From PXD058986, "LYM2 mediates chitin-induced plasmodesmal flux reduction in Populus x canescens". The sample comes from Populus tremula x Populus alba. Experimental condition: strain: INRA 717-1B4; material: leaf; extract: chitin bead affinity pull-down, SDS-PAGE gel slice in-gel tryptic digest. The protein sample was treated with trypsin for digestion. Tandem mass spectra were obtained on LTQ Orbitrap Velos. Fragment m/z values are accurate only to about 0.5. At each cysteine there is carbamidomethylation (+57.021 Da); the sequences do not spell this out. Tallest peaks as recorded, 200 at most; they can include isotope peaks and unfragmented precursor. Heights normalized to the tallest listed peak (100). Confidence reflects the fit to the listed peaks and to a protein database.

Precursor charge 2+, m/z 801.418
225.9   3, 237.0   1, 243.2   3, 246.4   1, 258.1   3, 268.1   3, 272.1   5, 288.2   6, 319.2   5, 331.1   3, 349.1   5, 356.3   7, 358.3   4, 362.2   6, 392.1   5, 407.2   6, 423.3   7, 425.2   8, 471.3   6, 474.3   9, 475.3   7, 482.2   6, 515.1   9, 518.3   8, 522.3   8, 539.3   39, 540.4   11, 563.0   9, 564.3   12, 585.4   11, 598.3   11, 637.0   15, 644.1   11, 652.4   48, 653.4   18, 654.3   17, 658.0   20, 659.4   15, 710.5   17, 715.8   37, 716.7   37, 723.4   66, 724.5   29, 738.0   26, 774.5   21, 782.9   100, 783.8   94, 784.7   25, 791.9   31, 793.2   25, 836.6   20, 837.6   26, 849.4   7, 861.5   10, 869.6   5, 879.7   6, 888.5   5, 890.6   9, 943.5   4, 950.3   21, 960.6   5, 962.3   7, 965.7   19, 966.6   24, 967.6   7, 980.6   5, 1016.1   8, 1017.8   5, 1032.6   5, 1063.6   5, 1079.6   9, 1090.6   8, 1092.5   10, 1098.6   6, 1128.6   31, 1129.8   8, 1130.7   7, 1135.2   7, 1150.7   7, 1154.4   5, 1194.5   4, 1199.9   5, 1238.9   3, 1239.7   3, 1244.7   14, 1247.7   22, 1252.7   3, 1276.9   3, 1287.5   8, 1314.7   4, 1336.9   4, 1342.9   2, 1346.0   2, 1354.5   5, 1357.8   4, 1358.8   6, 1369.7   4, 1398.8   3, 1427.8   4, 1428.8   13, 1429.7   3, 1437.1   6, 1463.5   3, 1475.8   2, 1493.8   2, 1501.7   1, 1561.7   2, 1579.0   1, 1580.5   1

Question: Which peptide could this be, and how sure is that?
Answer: ISDSAYEIALNHIR (prob. 0.99)

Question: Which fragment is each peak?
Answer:
425.2: y3+
539.3: y4+
652.4: y5+
723.4: y6+
836.6: y7+
965.7: y8+
1128.6: y9+
644.1: y11++
474.3: b5+
950.3: b9+
1063.6: b10+
1314.7: b12+
658.0: b12++
1427.8: b13+
407.2: y3-H2O+
522.3: y4-NH3+
861.5: b8-H2O+
791.9: precursor-H2O++
793.2: precursor-NH3++
540.4: y4+ isotope
653.4: y5+ isotope
724.5: y6+ isotope
1129.8: y9+ isotope

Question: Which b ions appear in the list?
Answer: b5, b9, b10, b12 and b13.